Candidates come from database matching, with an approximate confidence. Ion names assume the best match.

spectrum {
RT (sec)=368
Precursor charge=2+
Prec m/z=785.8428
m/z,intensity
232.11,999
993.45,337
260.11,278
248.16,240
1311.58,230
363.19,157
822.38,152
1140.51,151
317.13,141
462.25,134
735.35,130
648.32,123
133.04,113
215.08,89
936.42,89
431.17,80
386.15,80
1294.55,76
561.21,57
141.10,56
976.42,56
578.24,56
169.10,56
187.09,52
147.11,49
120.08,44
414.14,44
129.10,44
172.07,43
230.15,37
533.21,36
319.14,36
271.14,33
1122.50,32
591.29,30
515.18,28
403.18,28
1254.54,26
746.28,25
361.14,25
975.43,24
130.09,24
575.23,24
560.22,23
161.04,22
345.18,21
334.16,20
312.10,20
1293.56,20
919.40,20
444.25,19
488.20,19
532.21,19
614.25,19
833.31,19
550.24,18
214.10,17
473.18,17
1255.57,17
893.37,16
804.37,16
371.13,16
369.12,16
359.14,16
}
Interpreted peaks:
147.11: y1
248.16: y2
363.19: y3
462.25: y4
591.29: y5
648.32: y6
735.35: y7
822.38: y8
936.42: y9
993.45: y10
1140.51: y11
1311.58: y13
260.11: b2
317.13: b3
431.17: b4
578.24: b5
129.10: y1-H2O
130.09: y1-NH3
230.15: y2-H2O
345.18: y3-H2O
444.25: y4-H2O
804.37: y8-H2O
403.18: y8-NH3(2+)
919.40: y9-NH3
975.43: y10-H2O
976.42: y10-NH3
1122.50: y11-H2O
1293.56: y13-H2O
1294.55: y13-NH3
414.14: b4-NH3
561.21: b5-NH3
133.04: a1
232.11: a2
550.24: a5
172.07: int GN
271.14: int VGN
319.14: int GNF
120.08: immonium F
Sequence: C[Carbamidomethyl]VGNFGNSSGEVDTK 99%
Elemental formula: C63H99N19O26S; Mass error: -1.2 ppm; Bond coverage: 13 of 14; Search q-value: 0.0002; Observed mass: 1569.671 Da; Order not fixed by the main ion series: C1-V2

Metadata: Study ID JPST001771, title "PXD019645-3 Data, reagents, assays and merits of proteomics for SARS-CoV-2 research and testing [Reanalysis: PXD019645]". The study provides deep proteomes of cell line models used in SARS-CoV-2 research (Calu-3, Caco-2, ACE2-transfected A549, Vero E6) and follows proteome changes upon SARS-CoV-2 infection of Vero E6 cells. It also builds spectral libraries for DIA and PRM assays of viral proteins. The sample: material: cells. Enzyme: trypsin. The instrument used was Orbitrap Fusion Lumos.